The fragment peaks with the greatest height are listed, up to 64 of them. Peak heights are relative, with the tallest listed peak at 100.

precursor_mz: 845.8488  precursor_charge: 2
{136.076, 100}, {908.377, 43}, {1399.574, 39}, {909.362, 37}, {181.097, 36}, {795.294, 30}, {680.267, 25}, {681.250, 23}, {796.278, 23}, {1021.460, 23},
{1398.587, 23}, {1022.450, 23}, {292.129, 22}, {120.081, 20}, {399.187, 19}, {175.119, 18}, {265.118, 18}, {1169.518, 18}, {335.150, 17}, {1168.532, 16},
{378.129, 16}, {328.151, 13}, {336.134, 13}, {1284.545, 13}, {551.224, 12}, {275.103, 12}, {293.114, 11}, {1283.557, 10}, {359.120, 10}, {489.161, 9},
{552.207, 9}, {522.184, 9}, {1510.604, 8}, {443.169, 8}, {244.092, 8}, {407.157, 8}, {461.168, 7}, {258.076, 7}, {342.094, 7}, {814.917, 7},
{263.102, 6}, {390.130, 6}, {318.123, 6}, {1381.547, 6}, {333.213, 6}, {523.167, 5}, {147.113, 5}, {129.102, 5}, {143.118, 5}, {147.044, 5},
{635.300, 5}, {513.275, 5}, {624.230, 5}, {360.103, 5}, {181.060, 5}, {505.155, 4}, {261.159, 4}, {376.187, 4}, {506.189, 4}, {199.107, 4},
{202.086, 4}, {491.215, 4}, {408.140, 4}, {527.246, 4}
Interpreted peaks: 175.119 (y1), 335.150 (y2), 551.224 (y4), 680.267 (y5), 795.294 (y6), 908.377 (y7), 1021.460 (y8), 1168.532 (y9), 1283.557 (y10), 1398.587 (y11), 293.114 (b2), 408.140 (b3), 523.167 (b4), 318.123 (y2-17), 1381.547 (y11-17), 1510.604 (y12-17), 275.103 (b2-18), 390.130 (b3-18), 505.155 (b4-18), 265.118 (a2), 261.159 (internal FL), 263.102 (internal DF), 360.103 (internal Q[Deamidated]DD), 376.187 (internal DFL), 378.129 (internal DDF), 491.215 (internal DDFL), 120.081 (immonium F), 136.076 (immonium Y)
ID: YQ[Deamidated]DDFLLDESEC[Carbamidomethyl]R
Probability: 0.95
Mods: deamidation on Q2 and carbamidomethylation on C12 | Mass error: +0.1 ppm | Intensity explained: 51% | Source protein: Serine/threonine-protein kinase DCLK1 (DCLK1, O15075) | Measured neutral mass: 1689.683 Da | Order not fixed by the main ion series: Y1-Q2, S10-E11

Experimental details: Sample species: Homo sapiens. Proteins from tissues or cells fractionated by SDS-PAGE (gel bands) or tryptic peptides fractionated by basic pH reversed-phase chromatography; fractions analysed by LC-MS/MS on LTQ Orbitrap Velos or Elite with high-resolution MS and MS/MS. The sample: clinical group: histologically normal; time: fetal; material: brain; extract: basic reversed-phase peptide fractionation; method: basic reversed-phase fractionation, LTQ Orbitrap Elite; fraction: 03. Protease: trypsin. Peptides were fragmented with HCD.